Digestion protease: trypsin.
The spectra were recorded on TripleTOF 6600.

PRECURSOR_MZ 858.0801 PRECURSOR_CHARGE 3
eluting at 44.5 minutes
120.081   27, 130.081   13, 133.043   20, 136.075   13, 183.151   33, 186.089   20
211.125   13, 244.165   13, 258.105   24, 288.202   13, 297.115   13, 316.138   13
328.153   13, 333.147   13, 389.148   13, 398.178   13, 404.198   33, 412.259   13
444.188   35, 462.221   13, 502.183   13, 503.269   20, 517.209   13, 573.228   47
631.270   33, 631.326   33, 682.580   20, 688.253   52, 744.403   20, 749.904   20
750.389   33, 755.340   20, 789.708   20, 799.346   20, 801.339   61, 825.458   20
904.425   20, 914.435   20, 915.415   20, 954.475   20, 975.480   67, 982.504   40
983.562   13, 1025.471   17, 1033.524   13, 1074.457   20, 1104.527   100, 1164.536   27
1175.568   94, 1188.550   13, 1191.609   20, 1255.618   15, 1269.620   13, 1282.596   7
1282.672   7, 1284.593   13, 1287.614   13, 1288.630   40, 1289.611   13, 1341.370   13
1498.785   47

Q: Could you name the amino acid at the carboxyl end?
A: K, that is, lysine.

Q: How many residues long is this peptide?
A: A total of 22 residues.

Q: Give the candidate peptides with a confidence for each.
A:
* [Gln->pyro-Glu]-QFGQEDILC[Carbamidomethyl]PLIAEAC[Carbamidomethyl]IQVC[Carbamidomethyl]PK, probability 99%

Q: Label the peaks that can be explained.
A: 244.17 (y2), 404.20 (y3), 503.27 (y4), 631.33 (y5), 744.40 (y6), 904.43 (y7), 975.48 (y8), 1104.53 (y9), 1175.57 (y10), 1288.63 (y11), 1498.79 (y13), 749.90 (y13++), 444.19 (b4), 573.23 (b5), 688.25 (b6), 801.34 (b7), 914.44 (b8), 1074.46 (b9), 1284.59 (b11), 186.09 (internal-GQ), 120.08 (imm(F)), 133.04 (imm(C(cam)))

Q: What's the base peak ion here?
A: That's y9 at m/z 1104.527, in other words the last 9 residues (EACIQVCPK), charge 1+.